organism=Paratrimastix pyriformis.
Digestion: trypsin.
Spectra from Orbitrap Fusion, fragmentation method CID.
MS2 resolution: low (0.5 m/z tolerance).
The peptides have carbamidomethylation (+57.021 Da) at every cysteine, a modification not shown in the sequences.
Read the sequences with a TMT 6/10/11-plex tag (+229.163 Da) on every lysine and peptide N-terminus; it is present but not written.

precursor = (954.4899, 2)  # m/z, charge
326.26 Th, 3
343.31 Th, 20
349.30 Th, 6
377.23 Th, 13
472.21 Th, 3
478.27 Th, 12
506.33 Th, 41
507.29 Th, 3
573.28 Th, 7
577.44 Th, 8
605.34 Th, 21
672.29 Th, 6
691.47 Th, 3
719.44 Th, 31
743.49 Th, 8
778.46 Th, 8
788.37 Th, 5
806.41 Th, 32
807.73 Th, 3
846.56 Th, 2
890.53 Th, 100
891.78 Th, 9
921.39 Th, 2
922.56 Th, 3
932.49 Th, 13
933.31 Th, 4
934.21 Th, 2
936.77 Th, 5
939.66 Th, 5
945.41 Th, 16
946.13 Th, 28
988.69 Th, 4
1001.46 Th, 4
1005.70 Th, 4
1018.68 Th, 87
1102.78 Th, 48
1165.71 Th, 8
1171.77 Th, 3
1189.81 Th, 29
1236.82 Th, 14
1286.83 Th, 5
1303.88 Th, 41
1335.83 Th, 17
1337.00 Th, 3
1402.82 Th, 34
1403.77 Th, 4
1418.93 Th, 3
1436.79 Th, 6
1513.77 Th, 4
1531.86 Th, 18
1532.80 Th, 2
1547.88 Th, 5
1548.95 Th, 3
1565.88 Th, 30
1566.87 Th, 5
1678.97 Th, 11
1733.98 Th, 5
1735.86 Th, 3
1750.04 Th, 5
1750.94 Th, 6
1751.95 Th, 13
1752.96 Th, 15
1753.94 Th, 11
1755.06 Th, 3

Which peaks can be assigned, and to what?
y3 +PAR = 343.31 | y4 +E = 472.21 | y5 +T = 573.28 | y6 +V = 672.29 | y7 +A = 743.49 | y8 +F = 890.53 | y9 +D = 1005.70 | y10 +P = 1102.78 | y11 +S = 1189.81 | y12 +N = 1303.88 | y13 +V = 1402.82 | y14 +E = 1531.86 | b1 +F = 377.23 | b2 +E = 506.33 | b3 +V = 605.34 | b4 +N = 719.44 | b5 +S = 806.41 | b7 +PD = 1018.68 | b8 +F = 1165.71 | b9 +A = 1236.82 | b10 +V = 1335.83 | b11 +T = 1436.79 | b12 +E = 1565.88 | b14 +PA = 1733.98 | y3-NH3 = 326.26 | y9-NH3 = 988.69 | y11-H2O = 1171.77 | y12-NH3 = 1286.83 | y14-H2O = 1513.77 | b5-H2O = 788.37 | b7-NH3 = 1001.46 | b11-H2O = 1418.93 | b12-H2O = 1547.88 | a1 = 349.30 | a2 = 478.27 | a3 = 577.44 | a4 = 691.47 | a5 = 778.46 | precursor-H2O++ = 945.41 | b2 13C = 507.29 | b10 13C = 1337.00 | y13 13C = 1403.77 | y14 13C = 1532.80 | b12 13C = 1566.87

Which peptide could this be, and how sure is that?
FEVNSPDFAVTEPAR, probability 99%

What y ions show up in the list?
y3, y4, y5, y6, y7, y8, y9, y10, y11, y12, y13 and y14.

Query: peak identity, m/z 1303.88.
It is y12 at m/z 1303.88: the last 12 residues (NSPDFAVTEPAR), charge 1+.

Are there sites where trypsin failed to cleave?
There are none.